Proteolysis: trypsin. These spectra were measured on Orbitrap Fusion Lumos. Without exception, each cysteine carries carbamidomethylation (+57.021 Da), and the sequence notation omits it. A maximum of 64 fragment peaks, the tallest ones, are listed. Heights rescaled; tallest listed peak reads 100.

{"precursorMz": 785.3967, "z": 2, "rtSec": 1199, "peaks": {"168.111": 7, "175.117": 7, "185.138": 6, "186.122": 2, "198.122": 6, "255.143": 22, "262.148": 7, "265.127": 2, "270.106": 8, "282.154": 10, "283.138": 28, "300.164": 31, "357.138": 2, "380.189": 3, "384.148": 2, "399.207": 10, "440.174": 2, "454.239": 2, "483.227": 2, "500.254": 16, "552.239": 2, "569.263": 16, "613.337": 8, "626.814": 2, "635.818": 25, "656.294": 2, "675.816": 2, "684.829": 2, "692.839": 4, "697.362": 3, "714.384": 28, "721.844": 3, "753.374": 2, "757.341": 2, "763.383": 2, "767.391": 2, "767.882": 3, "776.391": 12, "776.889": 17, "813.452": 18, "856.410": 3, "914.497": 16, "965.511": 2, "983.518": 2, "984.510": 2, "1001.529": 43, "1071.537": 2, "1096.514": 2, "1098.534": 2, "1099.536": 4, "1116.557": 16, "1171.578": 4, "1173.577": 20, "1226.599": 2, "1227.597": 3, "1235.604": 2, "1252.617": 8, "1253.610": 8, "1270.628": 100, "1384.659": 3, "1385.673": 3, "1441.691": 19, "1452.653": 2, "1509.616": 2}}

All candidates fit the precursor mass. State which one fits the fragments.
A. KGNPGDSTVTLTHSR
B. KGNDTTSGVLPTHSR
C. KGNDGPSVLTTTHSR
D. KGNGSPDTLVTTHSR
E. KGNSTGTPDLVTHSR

Final answer: A, KGNPGDSTVTLTHSR. The number of matched b and y ions is 24 for A, 12 for B, 16 for C, 16 for D and 12 for E.

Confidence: 99%
Fragment matches: 168.111 = b2-H2O; 175.117 = y1; 186.122 = b2; 262.148 = y2; 270.106 = int PGD; 282.154 = b3-H2O; 283.138 = b3-NH3; 300.164 = b3; 357.138 = int PGDS; 380.189 = b4-NH3; 384.148 = int NPGD; 399.207 = y3; 454.239 = b5; 483.227 = y4-NH3; 500.254 = y4; 552.239 = b6-NH3; 569.263 = b6; 613.337 = y5; 626.814 = y12-H2O 2+; 635.818 = y12 2+; 656.294 = b7; 692.839 = y13 2+; 697.362 = y6-NH3; 714.384 = y6; 757.341 = b8; 776.391 = prec-H2O 2+; 776.889 = prec-NH3 2+; 813.452 = y7; 856.410 = b9; 914.497 = y8; 983.518 = y9-H2O; 984.510 = y9-NH3; 1001.529 = y9; 1099.536 = y10-NH3; 1116.557 = y10; 1171.578 = b12; 1173.577 = y11; 1252.617 = y12-H2O; 1253.610 = y12-NH3; 1270.628 = y12; 1384.659 = y13; 1385.673 = y13 13C; 1441.691 = y14